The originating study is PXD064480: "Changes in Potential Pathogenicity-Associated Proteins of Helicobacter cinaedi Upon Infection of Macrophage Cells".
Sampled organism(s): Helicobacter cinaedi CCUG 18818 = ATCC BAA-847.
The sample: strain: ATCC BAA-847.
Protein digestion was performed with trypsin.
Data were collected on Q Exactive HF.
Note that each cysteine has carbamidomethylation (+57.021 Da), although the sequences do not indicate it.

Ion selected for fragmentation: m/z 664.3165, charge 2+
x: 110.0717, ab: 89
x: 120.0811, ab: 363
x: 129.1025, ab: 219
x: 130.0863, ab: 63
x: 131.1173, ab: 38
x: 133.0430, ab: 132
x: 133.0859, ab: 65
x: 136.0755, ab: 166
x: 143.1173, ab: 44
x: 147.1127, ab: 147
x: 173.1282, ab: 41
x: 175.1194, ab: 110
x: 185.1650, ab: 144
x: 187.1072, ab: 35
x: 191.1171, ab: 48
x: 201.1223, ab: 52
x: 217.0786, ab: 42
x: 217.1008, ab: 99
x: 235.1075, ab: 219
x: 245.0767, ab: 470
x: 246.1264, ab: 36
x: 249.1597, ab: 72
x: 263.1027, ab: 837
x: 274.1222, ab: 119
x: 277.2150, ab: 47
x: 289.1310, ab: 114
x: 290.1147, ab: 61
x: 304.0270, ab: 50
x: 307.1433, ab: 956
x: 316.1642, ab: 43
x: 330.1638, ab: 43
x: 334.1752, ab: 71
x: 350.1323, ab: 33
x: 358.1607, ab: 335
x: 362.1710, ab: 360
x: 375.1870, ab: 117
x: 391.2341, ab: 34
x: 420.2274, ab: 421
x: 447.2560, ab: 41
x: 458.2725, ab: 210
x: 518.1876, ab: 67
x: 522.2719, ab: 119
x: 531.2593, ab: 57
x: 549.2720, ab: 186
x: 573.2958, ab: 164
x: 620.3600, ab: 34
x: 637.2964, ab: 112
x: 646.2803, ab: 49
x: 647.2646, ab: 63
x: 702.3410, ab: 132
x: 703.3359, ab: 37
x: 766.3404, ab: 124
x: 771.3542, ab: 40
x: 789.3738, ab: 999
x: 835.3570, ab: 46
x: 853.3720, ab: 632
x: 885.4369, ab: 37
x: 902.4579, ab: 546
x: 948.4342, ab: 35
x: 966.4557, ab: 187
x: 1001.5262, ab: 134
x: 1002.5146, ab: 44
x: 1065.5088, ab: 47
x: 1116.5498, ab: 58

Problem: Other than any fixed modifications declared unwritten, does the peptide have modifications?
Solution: Reportable modification: yes; oxidation on M10.

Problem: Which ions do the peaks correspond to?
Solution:
| m/z | ion |
|---|---|
| 175.1194 | y1 +R |
| 522.2719 | y4 +SIM(ox) |
| 637.2964 | y5 +D |
| 766.3404 | y6 +E |
| 853.3720 | y7 +S |
| 966.4557 | y8 +I |
| 263.1027 | b2 +FD |
| 362.1710 | b3 +V |
| 458.2725 | y4-64 |
| 573.2958 | y5-64 |
| 702.3410 | y6-64 |
| 789.3738 | y7-64 |
| 835.3570 | y7-18 |
| 902.4579 | y8-64 |
| 1001.5262 | y9-64 |
| 1116.5498 | y10-64 |
| 235.1075 | a2 |
| 334.1752 | a3 |
| 330.1638 | ISE internal |
| 120.0811 | imm. F |

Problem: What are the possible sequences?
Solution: FDVISEDSIM(ox)R
Conf.: 99%
Other contenders: none

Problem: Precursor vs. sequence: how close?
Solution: Using the theoretical m/z of 664.3136, one obtains an error of +4.4 ppm.

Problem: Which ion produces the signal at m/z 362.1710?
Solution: mz=362.1710; ion=b3; description=the first 3 residues (FDV), charge 1+